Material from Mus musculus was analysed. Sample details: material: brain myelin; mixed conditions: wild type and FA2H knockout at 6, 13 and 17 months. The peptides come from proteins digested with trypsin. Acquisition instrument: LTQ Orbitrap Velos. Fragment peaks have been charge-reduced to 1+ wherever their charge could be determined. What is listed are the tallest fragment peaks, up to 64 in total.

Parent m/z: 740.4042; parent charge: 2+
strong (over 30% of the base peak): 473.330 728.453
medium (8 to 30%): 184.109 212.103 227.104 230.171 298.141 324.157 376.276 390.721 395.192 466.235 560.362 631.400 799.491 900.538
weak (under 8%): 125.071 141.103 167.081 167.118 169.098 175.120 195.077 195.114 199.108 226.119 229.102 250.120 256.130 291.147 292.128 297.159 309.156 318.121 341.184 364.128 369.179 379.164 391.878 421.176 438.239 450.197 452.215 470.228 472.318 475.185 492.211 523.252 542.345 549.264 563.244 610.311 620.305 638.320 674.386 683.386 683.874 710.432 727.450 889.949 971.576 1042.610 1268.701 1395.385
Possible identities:
1. NPPEAATAPASPK(+229.16) - 99%
Modifications: a TMT 6/10/11-plex tag on K13
Precursor error: +0.4 ppm
Backbone bonds with an ion: 12 of 12
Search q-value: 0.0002
Measured neutral mass: 1478.794 Da
Fragment matches: 141.103 = int(AP-CO) | 167.118 = int(PP-CO) | 169.098 = int(AP) | 184.109 = a2+ | 195.077 = b2-NH3+ | 195.114 = int(PP) | 199.108 = int(PE-CO) | 212.103 = b2+ | 227.104 = int(PE) | 230.171 = tag ion | 256.130 = int(PAS) | 291.147 = b3-H2O+ | 292.128 = b3-NH3+ | 298.141 = int(PEA) | 309.156 = b3+ | 324.157 = int(PPE) | 341.184 = int(ATAP) | 369.179 = int(PEAA) | 376.276 = y1+ | 395.192 = int(PPEA) | 421.176 = b4-NH3+ | 470.228 = int(PEAAT) | 473.330 = y2+ | 492.211 = b5-NH3+ | 560.362 = y3+ | 563.244 = b6-NH3+ | 631.400 = y4+ | 674.386 = y12-H2O++ | 683.386 = y12++ | 728.453 = y5+ | 799.491 = y6+ | 900.538 = y7+ | 971.576 = y8+ | 1042.610 = y9+ | 1268.701 = y11+